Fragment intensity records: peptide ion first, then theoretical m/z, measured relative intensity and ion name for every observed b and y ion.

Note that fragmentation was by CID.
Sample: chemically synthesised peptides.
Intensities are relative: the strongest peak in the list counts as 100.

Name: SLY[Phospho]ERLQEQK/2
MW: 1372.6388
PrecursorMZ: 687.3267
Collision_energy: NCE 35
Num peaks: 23
201.123 2 b2
275.171 13 y2
401.233 2 y6^2
404.214 7 y3
421.694 1 b6^2
444.153 15 b3
465.754 1 y7^2
485.723 2 b7^2
532.273 12 y4
550.245 6 b8^2
573.196 10 b4
587.269 79 y8^2
614.274 8 b9^2
643.811 12 y9^2
645.357 13 y5
729.297 17 b5
801.458 26 y6
842.381 21 b6
930.500 23 y7
970.439 57 b7
1099.482 100 b8
1173.530 22 y8
1227.541 49 b9

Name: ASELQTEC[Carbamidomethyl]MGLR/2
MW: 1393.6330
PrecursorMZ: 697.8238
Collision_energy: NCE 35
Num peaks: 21
288.203 16 y2
345.224 23 y3
383.173 7 y6^2
401.203 20 b4
476.265 19 y4
497.726 6 y8^2
529.262 21 b5
554.268 17 y9^2
618.789 11 y10^2
630.309 12 b6
636.296 56 y5
662.305 10 y11^2
759.352 46 b7
765.338 42 y6
866.386 100 y7
919.383 6 b8
994.444 64 y8
1050.423 14 b9
1107.445 25 b10
1220.529 11 b11
1236.571 1 y10

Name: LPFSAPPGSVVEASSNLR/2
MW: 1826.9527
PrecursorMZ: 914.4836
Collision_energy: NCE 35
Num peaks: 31
358.213 2 b3
445.245 1 b4
487.767 8 y9^2
489.278 2 y4
516.282 14 b5
576.310 5 y5
608.320 1 y12^2
613.334 3 b6
647.347 5 y6
656.846 71 y13^2
692.365 3 y14^2
710.387 3 b7
735.881 3 y15^2
767.409 4 b8
776.390 5 y7
809.415 2 y16^2
857.942 10 y17^2
875.458 5 y8
953.509 3 b10
974.527 3 y9
1052.578 1 b11
1061.559 2 y10
1118.580 4 y11
1181.620 3 b12
1215.633 11 y12
1252.657 4 b13
1312.686 100 y13
1339.689 1 b14
1383.723 6 y14
1470.755 5 y15
1617.823 2 y16

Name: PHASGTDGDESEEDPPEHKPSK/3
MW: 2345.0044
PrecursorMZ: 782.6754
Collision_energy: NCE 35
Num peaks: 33
235.119 6 b2
306.156 3 b3
331.198 7 y3
363.201 2 y6^2
411.727 5 y7^2
459.293 2 y4
460.253 100 y8^2
527.707 1 b11^2
582.288 2 y10^2
596.352 5 y5
646.810 1 y11^2
656.750 2 b13^2
666.284 8 b7
690.326 5 y12^2
714.263 6 b14^2
754.847 14 y13^2
822.447 7 y7
838.333 4 b9
840.871 14 y15^2
875.837 4 b17^2
898.384 1 y16^2
919.500 25 y8
944.367 4 b18^2
967.375 4 b10
977.419 7 y18^2
1008.414 8 b19^2
1020.935 17 y19^2
1054.407 1 b11
1056.454 65 y20^2
1163.569 2 y10
1183.450 3 b12
1312.492 2 b13
1427.519 45 b14

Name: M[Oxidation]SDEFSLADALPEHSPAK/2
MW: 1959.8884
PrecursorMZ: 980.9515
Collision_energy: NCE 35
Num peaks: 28
315.203 2 y3
350.102 1 b3
402.235 4 y4
479.144 4 b4
539.294 4 y5
626.213 3 b5
668.336 2 y6
713.245 1 b6
741.883 2 y14^2
765.389 78 y7
806.404 9 y15^2
826.329 3 b7
863.918 5 y16^2
878.473 17 y8
897.366 5 b8
907.434 2 y17^2
949.510 100 y9
1012.393 8 b9
1064.537 27 y10
1083.430 7 b10
1135.574 34 y11
1196.514 13 b11
1248.658 12 y12
1335.690 20 y13
1482.759 8 y14
1559.668 6 b14
1611.801 2 y15
1646.700 6 b15

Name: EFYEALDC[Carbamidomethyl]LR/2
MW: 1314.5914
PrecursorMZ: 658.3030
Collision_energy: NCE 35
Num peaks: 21
277.118 4 b2
288.203 6 y2
338.676 2 y5^2
374.195 2 y6^2
438.716 3 y7^2
440.182 5 b3
448.234 16 y3
520.247 13 y8^2
563.261 50 y4
569.224 7 b4
593.782 4 y9^2
640.261 100 b5
676.345 32 y5
747.382 31 y6
753.345 11 b6
868.372 6 b7
876.424 15 y7
1028.403 3 b8
1039.488 10 y8
1141.487 5 b9
1186.556 4 y9

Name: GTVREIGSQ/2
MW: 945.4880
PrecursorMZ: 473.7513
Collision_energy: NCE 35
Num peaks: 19
147.076 25 y1
159.076 4 b2
234.108 17 y2
258.145 8 b3
291.130 37 y3
345.182 3 y6^2
357.201 3 b7^2
394.717 8 y7^2
400.717 15 b8^2
404.214 17 y4
414.246 11 b4
445.241 5 y8^2
533.257 5 y5
543.289 13 b5
656.373 100 b6
689.358 12 y6
713.394 33 b7
788.426 5 y7
800.426 55 b8

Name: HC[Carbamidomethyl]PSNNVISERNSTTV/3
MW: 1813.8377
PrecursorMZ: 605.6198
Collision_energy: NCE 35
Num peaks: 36
198.078 1 b3^2
219.134 22 y2
241.594 3 b4^2
298.097 4 b2
320.182 13 y3
355.637 17 b6^2
395.150 2 b3
403.704 2 y7^2
405.172 100 b7^2
407.214 4 y4
447.220 11 y8^2
461.714 80 b8^2
482.182 9 b4
503.762 30 y9^2
505.230 18 b9^2
521.257 35 y5
553.296 36 y10^2
569.751 14 b10^2
596.225 68 b5
647.802 33 b11^2
677.358 8 y6
704.823 20 b12^2
710.267 21 b6
710.855 12 y13^2
748.339 81 b13^2
759.381 3 y14^2
798.863 89 b14^2
806.400 11 y7
809.336 85 b7
839.397 3 y15^2
849.387 89 b15^2
893.432 61 y8
922.420 7 b8
1006.516 43 y9
1009.452 2 b9
1105.585 2 y10

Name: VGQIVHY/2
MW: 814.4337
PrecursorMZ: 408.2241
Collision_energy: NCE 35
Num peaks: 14
157.097 26 b2
182.081 22 y1
285.156 54 b3
317.687 11 b6^2
319.140 47 y2
330.179 74 y5^2
358.690 3 y6^2
398.240 38 b4
418.208 53 y3
497.308 19 b5
531.293 100 y4
634.367 22 b6
659.351 55 y5
716.373 79 y6

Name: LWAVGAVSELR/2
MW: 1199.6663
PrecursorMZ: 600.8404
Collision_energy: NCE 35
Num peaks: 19
175.119 2 y1
288.203 7 y2
300.171 47 b2
371.208 46 b3
415.740 1 y8^2
417.246 14 y3
451.259 2 y9^2
470.276 38 b4
504.278 41 y4
527.298 12 b5
544.298 9 y10^2
674.383 21 y6
697.403 28 b7
731.405 100 y7
784.435 8 b8
830.473 40 y8
901.510 100 y9
913.478 5 b9
1026.562 6 b10

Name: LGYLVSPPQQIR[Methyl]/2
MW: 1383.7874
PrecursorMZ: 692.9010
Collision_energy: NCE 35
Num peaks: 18
302.219 1 y2
334.176 11 b3
376.724 2 y6^2
420.240 2 y7^2
447.260 13 b4
469.775 2 y8^2
526.317 3 y9^2
546.329 39 b5
607.848 4 y10^2
633.361 35 b6
655.389 4 y5
730.413 2 b7
752.441 99 y6
839.473 100 y7
938.542 24 y8
1051.626 3 y9
1083.583 1 b10
1196.667 5 b11

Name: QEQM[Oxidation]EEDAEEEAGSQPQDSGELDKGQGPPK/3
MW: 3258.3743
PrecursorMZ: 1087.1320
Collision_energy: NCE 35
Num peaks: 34
341.218 2 y3
398.240 4 y4
470.267 1 y9^2
534.788 1 y10^2
563.299 2 y11^2
583.320 4 y6
606.815 22 y12^2
664.328 5 y13^2
711.415 10 y7
776.884 100 y15^2
826.442 3 y8
840.913 8 y16^2
884.429 11 y17^2
906.315 2 b7
912.940 42 y18^2
939.526 5 y9
948.458 28 y19^2
1012.980 18 y20^2
1068.568 8 y10
1077.501 5 y21^2
1125.590 2 y11
1142.022 13 y22^2
1177.541 21 y23^2
1212.622 5 y12
1235.437 20 b10
1299.576 13 y25^2
1327.649 2 y13
1364.479 10 b11
1431.578 1 b26^2
1435.517 2 b12
1437.615 7 y27^2
1552.760 6 y15
1566.165 1 y29^2
1707.629 3 b15